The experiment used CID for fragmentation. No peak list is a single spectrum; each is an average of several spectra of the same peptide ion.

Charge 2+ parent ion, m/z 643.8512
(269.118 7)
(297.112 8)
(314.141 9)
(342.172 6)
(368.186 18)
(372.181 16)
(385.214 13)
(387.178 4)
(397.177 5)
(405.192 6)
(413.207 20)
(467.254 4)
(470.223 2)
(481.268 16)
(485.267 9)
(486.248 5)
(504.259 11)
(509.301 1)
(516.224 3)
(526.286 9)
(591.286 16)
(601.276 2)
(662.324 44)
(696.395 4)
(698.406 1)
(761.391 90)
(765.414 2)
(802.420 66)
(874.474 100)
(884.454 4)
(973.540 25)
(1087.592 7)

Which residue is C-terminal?
K (lysine).

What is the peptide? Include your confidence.
* AGANVIVASVEEK, probability 0.99

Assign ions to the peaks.
405.192 [y3], 504.259 [y4], 591.286 [y5], 662.324 [y6], 761.391 [y7], 874.474 [y8], 973.540 [y9], 1087.592 [y10], 314.141 [b4], 413.207 [b5], 526.286 [b6], 696.395 [b8], 387.178 [y3-H2O], 486.248 [y4-H2O], 297.112 [b4-NH3], 765.414 [b9-H2O], 385.214 [a5], 342.172 [internal GANV]

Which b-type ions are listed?
b4, b5, b6 and b8.

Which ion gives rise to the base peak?
Assignment for m/z 874.474: y8, i.e. the last 8 residues (IVASVEEK), charge 1+.

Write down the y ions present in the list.
y3, y4, y5, y6, y7, y8, y9 and y10.

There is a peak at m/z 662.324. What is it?
The annotation at m/z 662.324 is y6, which stands for the last 6 residues (ASVEEK), charge 1+.